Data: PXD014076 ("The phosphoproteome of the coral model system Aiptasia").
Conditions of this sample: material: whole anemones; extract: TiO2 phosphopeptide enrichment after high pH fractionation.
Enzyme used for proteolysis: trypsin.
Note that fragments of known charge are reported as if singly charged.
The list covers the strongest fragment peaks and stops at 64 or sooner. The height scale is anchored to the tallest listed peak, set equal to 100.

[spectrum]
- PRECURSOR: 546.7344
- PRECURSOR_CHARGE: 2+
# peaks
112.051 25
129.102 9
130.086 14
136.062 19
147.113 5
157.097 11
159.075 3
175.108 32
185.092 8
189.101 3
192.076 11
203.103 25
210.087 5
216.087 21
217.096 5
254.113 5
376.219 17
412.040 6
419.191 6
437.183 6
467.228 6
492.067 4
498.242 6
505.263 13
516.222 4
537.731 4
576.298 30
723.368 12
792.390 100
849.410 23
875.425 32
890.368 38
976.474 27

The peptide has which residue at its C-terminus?
Lysine, written K.

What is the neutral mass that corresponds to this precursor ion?
1091.454 Da, calculated as (m/z − 1.00728) × 2.

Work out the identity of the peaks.
147.113 (y(1) +K); 376.219 (y(3) +TQ); 505.263 (y(4) +E); 576.298 (y(5) +A); 723.368 (y(6) +F); 890.368 (y(7) +S(ph)); 203.103 (b(2) +TT); 129.102 (y(1)-H2O); 130.086 (y(1)-NH3); 792.390 (y(7)-H3PO4); 185.092 (b(2)-H2O); 419.191 (b(4)-H3PO4); 175.108 (a(2)); 537.731 (precursor-H2O²⁺)

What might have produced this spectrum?
TTS(ph)FAETQK (prob. 99%)

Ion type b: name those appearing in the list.
b2.

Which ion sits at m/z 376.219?
Peak at m/z 376.219, assigned y(3): the last 3 residues (TQK), charge 1+.